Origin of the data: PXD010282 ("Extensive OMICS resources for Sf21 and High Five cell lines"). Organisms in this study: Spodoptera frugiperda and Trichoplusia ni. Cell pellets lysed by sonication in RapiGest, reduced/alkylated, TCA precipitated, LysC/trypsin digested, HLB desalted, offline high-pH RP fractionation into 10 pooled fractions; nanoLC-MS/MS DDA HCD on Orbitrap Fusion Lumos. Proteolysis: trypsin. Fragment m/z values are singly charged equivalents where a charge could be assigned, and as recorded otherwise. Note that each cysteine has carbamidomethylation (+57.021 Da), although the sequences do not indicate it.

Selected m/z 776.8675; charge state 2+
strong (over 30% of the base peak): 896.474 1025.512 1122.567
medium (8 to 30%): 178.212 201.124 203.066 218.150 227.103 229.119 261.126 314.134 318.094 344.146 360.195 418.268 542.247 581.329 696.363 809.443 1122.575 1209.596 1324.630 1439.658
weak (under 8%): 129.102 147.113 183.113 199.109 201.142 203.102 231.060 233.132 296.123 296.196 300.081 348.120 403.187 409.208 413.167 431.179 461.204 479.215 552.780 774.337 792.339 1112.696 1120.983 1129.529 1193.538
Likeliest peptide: IDDSPESIDYSIAK (90%)
Modifications: none | Formula: C67H105N15O27 | Precursor mass error: -6.4 ppm | Explained intensity: 81% | Cleavages seen: 12 of 13 | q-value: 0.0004 | Measured neutral mass: 1551.720 Da
Peak annotations: 129.102 is y(1)-H2O; 147.113 is y(1); 199.109 is internal PE-CO; 201.124 is a(2); 203.066 is internal DS; 218.150 is y(2); 227.103 is internal PE; 229.119 is b(2); 231.060 is internal DD; 296.123 is internal SPE-H2O; 300.081 is internal DDS-H2O; 314.134 is internal SPE; 318.094 is internal DDS; 344.146 is b(3); 413.167 is b(4)-H2O; 418.268 is y(4); 431.179 is b(4); 479.215 is internal SIDY; 542.247 is internal PESID; 552.780 is y(10)-H2O++; 581.329 is y(5); 696.363 is y(6); 809.443 is y(7); 896.474 is y(8); 1025.512 is y(9); 1122.567 is y(10); 1209.596 is y(11); 1324.630 is y(12); 1439.658 is y(13)